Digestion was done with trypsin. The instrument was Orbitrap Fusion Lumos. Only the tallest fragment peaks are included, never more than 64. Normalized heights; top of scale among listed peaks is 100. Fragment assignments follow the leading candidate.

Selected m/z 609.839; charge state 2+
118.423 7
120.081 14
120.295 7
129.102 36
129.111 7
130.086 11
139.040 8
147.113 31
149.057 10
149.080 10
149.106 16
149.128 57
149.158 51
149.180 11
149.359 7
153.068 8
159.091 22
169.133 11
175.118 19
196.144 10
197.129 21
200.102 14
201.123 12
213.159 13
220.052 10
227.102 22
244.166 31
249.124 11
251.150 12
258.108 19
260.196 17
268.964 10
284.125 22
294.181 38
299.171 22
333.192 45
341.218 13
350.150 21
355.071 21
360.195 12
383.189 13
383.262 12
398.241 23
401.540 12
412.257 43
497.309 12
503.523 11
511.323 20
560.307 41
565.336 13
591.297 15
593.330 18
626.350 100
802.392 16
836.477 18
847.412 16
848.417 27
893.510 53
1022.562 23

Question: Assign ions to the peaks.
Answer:
147.113 → y1 +K
244.166 → y2 +P
626.350 → y6
893.510 → y9 +GPI
1022.562 → y10 +E
560.307 → y11++ +P
197.129 → b2 +VP
383.189 → b4 +EG
593.330 → b6 +PI
129.102 → y1-H2O
130.086 → y1-NH3
169.133 → a2
565.336 → a6
284.125 → internal PEG

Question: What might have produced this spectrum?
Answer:
* VPEGPIPPSTPK	high

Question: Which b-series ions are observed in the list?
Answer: b2, b4 and b6.

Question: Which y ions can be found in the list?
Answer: y1, y2, y6, y9, y10 and y11.

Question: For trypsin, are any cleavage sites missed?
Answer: No site was missed.